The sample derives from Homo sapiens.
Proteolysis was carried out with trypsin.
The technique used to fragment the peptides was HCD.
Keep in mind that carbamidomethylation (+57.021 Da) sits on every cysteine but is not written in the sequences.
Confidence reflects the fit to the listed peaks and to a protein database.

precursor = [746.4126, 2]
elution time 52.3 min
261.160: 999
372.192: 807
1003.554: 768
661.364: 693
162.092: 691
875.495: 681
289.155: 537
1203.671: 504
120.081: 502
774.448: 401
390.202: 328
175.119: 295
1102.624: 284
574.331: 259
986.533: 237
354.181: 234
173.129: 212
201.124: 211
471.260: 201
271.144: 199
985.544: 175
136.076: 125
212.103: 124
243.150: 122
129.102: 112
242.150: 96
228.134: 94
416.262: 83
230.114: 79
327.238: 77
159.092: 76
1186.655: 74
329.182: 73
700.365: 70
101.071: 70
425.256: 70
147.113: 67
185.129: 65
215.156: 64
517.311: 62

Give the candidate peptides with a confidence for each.
1) (+42.01)-FVTVQTISGTGALR | 0.99

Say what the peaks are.
a2+ 261.160, b3-H2O+ 372.192, y10+ 1003.554, y7+ 661.364, a1+ 162.092, y9+ 875.495, b2+ 289.155, y12+ 1203.671, imm. F 120.081, y8+ 774.448, b3+ 390.202, y1+ 175.119, y11+ 1102.624, y6+ 574.331, y10-NH3+ 986.533, int(VT-CO) 173.129, int(VT) 201.124, b4-H2O+ 471.260, b2-H2O+ 271.144, y10-H2O+ 985.544, int(QT-H2O) 212.103, int(GAL) 242.150, int(VQ) 228.134, y4+ 416.262, int(QT) 230.114, y12-NH3+ 1186.655, int(TVQ) 329.182, b6-H2O+ 700.365, imm. Q 101.071, int(AL) 185.129, y5+ 517.311

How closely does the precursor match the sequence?
Using the theoretical m/z of 746.4119, one obtains an error of +0.9 ppm.

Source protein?
Aspartate aminotransferase, mitochondrial (GOT2, P00505), residues 126 to 139.

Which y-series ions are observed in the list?
y1, y4, y5, y6, y7, y8, y9, y10, y11 and y12.

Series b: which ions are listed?
b2 and b3.